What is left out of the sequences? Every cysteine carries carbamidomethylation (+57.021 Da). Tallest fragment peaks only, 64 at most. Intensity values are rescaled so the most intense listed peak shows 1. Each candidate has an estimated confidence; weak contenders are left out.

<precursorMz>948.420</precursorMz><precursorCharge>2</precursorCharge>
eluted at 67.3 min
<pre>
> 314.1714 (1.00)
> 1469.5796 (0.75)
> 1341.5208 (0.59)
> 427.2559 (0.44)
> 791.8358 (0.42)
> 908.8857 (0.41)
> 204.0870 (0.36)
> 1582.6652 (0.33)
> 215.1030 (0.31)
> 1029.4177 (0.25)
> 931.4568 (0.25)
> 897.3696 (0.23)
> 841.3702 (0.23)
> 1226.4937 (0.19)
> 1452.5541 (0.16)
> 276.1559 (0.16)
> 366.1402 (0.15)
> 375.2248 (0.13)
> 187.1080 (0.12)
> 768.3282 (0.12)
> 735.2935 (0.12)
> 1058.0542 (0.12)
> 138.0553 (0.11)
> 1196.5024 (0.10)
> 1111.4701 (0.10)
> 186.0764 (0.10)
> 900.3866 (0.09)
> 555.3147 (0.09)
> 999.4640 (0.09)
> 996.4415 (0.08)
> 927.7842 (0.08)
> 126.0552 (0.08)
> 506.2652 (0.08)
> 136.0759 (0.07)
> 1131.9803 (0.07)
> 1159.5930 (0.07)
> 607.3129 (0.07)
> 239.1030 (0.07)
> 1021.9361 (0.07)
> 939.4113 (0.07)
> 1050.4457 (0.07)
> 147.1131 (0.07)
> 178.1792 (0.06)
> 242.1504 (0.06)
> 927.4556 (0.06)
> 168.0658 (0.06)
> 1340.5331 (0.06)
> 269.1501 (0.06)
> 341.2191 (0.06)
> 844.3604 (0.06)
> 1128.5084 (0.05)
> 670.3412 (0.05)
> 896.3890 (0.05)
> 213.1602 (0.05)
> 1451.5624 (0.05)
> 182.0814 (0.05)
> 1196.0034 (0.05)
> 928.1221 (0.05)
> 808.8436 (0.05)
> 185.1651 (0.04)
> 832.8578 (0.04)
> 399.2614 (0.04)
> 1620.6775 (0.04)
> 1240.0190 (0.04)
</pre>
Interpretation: no peptide assigned

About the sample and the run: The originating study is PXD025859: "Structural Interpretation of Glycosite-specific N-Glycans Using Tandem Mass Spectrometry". Experimental condition: organism: Mus musculus; material: brain; treatment: sialidase. Proteins were cut into peptides with trypsin. Fragmentation by HCD; spectra measured on Orbitrap Fusion Lumos.